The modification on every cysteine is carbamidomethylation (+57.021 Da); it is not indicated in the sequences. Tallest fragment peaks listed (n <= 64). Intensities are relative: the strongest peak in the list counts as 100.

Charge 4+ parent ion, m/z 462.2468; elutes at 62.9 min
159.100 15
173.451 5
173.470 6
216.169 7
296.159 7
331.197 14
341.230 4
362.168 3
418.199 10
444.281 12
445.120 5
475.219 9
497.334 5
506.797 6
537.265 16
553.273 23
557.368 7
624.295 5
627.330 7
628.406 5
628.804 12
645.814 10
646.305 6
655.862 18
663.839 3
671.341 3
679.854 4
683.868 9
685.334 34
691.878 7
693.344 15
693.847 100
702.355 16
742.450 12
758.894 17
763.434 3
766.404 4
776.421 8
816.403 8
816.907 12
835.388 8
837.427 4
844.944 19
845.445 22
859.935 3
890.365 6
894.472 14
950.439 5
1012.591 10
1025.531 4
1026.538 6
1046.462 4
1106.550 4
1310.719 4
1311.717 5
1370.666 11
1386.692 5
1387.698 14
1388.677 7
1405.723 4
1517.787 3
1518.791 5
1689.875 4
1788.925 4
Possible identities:
* VVDLLANRNNPSGPSHR (confidence 0.99)
Mods: none | Formula: C77H128N28O25 | Theoretical neutral mass: 1844.9605 Da | Precursor mass error: -1.3 ppm | Intensity explained: 50% | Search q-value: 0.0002 | From protein: Rho GTPase-activating protein 21 (Arhgap21, Q6DFV3) | Observed mass: 1844.958 Da | Stretches of unproven order: N10-P11, G13-S15
Explained peaks:
159.100 15 z1
173.451 5 none
173.470 6 none
216.169 7 c2
296.159 7 z2
331.197 14 c3
341.230 4 none
362.168 3 none
418.199 10 z8^2
444.281 12 c4
445.120 5 none
475.219 9 z9^2
497.334 5 none
506.797 6 c9^2
537.265 16 z5
553.273 23 z10^2
557.368 7 c5
624.295 5 z6
627.330 7 none
628.406 5 c6
628.804 12 none
645.814 10 z12^2
646.305 6 none
655.862 18 c12^2
663.839 3 none
671.341 3 none
679.854 4 none
683.868 9 none
685.334 34 none
691.878 7 none
693.344 15 none
693.847 100 none
702.355 16 z13^2
742.450 12 c7
758.894 17 z14^2
763.434 3 none
766.404 4 none
776.421 8 c15^2
816.403 8 z15^2
816.907 12 z15^2 13C
835.388 8 z8
837.427 4 none
844.944 19 c16^2
845.445 22 c16^2 13C
859.935 3 none
890.365 6 none
894.472 14 none
950.439 5 z9+H
1012.591 10 c9
1025.531 4 none
1026.538 6 none
1046.462 4 none
1106.550 4 z10+H
1310.719 4 c12
1311.717 5 c12 13C
1370.666 11 none
1386.692 5 none
1387.698 14 none
1388.677 7 none
1405.723 4 none
1517.787 3 z14+H
1518.791 5 z14+H 13C
1689.875 4 none
1788.925 4 none

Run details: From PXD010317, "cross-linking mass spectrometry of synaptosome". The sample comes from Mus musculus. Sample details: run type: fraction series; strain: C57BL/6; material: hippocampus; extract: synaptosome fraction; treatment: DSSO cross-linking; fraction: SCX fraction 18. Proteins were digested with trypsin. The spectra come from LTQ Orbitrap Elite, and fragmentation was by ETD.